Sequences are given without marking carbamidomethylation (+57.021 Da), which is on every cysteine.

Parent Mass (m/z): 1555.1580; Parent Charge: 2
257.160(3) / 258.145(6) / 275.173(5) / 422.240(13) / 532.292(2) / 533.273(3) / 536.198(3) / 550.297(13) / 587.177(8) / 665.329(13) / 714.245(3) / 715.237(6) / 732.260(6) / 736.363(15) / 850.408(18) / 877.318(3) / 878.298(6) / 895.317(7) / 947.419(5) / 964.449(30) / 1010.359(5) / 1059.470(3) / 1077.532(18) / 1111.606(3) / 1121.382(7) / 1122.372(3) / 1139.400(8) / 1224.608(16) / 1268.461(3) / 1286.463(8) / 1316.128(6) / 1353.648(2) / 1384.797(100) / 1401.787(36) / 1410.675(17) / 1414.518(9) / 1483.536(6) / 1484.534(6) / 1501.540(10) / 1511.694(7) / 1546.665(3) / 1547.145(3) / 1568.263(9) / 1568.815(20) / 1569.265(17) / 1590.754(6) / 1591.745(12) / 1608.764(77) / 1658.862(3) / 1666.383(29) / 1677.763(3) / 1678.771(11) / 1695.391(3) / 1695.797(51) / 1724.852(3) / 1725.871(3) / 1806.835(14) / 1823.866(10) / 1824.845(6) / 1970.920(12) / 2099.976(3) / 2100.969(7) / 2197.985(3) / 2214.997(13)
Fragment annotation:
y2 +QK: 275.173
y3 +F: 422.240
y4 +Q: 550.297
y5 +D: 665.329
y6 +A: 736.363
y7 +N: 850.408
y8 +N: 964.449
y9 +L: 1077.532
y10 +F: 1224.608
y11 +E: 1353.648
y12 +G: 1410.675
y13 +T: 1511.694
y14 +P: 1608.764
y15 +S: 1695.797
y16 +Q: 1823.866
y17 +F: 1970.920
y18 +E: 2099.976
y19 +D: 2214.997
b7: 732.260
b8 +Y: 895.317
b9 +D: 1010.359
b10 +E: 1139.400
b11 +F: 1286.463
b12 +Q: 1414.518
b13 +S: 1501.540
y2-H2O: 257.160
y2-NH3: 258.145
y4-H2O: 532.292
y4-NH3: 533.273
y8-NH3: 947.419
y14-H2O: 1590.754
y14-NH3: 1591.745
y15-H2O: 1677.763
y15-NH3: 1678.771
y16-NH3: 1806.835
y19-NH3: 2197.985
b6-NH3: 587.177
b7-H2O: 714.245
b7-NH3: 715.237
b8-H2O: 877.318
b8-NH3: 878.298
b10-H2O: 1121.382
b10-NH3: 1122.372
b11-H2O: 1268.461
b13-H2O: 1483.536
b13-NH3: 1484.534
prec-NH3²⁺: 1546.665
int. EQYD: 536.198
y18 isotope: 2100.969
Call: GDMNGEQYDEFQSPTGEFLNNADQFQK
Confidence in the match: confident, 99%
Modified residues: none
Calculated mass: 3108.3043 Da
Mass error: -0.9 ppm
Cleavages seen: 19 of 26
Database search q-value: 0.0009
Organism: Nematostella vectensis
Neutral mass: 3108.301 Da
Specificity: one end was not made by the enzyme
Order not shown by the fragments: G1-Q7, Q26-K27

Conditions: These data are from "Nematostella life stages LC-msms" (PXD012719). The sample is from Nematostella vectensis. Proteins were digested with trypsin. Fragmentation by HCD; spectra measured on Q Exactive.